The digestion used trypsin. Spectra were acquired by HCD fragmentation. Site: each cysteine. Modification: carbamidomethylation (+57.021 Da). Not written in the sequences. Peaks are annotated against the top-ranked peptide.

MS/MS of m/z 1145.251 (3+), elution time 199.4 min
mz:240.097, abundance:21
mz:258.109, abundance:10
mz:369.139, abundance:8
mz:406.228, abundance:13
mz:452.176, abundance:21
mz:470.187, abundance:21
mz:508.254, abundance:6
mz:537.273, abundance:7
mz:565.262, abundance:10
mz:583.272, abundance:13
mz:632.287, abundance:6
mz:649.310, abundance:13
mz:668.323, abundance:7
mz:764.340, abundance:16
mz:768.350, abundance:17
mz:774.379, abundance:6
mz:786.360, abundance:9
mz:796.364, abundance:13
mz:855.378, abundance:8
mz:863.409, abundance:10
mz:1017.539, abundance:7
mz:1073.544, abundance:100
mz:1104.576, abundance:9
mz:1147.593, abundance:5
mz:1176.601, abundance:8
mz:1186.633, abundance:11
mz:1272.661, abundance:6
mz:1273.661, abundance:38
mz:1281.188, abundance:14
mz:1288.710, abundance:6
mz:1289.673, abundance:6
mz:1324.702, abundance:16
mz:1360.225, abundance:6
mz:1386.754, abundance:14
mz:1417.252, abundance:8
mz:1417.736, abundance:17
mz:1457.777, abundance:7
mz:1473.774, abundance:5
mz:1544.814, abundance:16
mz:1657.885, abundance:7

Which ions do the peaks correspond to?
240.10 b2-H2O; 258.11 b2; 369.14 b3-H2O; 406.23 y4; 470.19 b4-H2O; 537.27 y10++; 583.27 b5-H2O; 632.29 y6-NH3; 649.31 y6; 668.32 int(PLVDQD); 764.34 y7; 768.35 b7-H2O; 786.36 b7; 855.38 b8-H2O; 863.41 y8; 1073.54 y10; 1186.63 y11; 1272.66 y25-NH3++; 1273.66 y12; 1281.19 y25++; 1324.70 y26++; 1360.23 y27++; 1386.75 y13; 1417.25 y28++; 1457.78 y14; 1473.77 y29++; 1544.81 y15; 1657.89 y16

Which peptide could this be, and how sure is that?
- EQETINASPIQQGGHSVISAISLPLVDQDGTTK, confident

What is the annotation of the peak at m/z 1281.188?
At m/z 1281.188 the ion is y25++, which denotes the last 25 residues (PIQQGGHSVISAISLPLVDQDGTTK), charge 2+.